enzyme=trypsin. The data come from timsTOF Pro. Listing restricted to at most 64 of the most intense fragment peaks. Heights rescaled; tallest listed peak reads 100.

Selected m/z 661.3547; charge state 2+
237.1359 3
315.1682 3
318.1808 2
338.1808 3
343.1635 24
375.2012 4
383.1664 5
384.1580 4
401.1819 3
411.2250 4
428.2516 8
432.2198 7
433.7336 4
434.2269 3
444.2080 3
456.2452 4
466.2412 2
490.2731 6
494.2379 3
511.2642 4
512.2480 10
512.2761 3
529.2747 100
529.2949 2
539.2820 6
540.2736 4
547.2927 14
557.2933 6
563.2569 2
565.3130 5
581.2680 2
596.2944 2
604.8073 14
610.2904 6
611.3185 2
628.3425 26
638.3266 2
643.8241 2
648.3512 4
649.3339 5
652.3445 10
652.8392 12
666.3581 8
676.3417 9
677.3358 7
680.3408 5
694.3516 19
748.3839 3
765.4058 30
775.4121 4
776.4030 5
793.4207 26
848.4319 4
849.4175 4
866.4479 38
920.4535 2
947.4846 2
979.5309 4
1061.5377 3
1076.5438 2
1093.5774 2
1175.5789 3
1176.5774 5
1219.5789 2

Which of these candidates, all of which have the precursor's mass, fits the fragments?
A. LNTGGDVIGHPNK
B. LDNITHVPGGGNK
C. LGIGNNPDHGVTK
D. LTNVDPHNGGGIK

B

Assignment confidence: almost certain, 99%
Explained peaks:
- 529.27: y6
- 866.45: y9
- 765.41: y8
- 793.42: b7
- 628.34: y7
- 343.16: b3
- 694.35: b6
- 547.29: y11++
- 604.81: y12++
- 652.84: parent-NH3++
- 512.25: y6-NH3
- 652.34: parent-H2O++
- 676.34: b6-H2O
- 428.25: a4
- 666.36: a6
- 677.34: b6-NH3
- 432.22: y5
- 557.29: b5
- 539.28: b5-H2O
- 490.27: y10++
- 383.17: int PGGGN
- 776.40: b7-NH3
- 456.25: b4
- 979.53: y10
- 849.42: y9-NH3
- 848.43: y9-H2O
- 540.27: b5-NH3
- 433.73: y9++
- 375.20: y4
- 775.41: b7-H2O
- 338.18: int THV
- 444.21: int DNIT
- 1175.58: b12
- 748.38: y8-NH3
- 315.17: a3
- 1061.54: b11
- 237.14: int HV
- 466.24: int NITH
- 596.29: y12-NH3++
- 529.29: a5
- 318.18: y3
- 611.32: y7-NH3
- 1093.58: y11
- 947.48: b9
- 1076.54: y11-NH3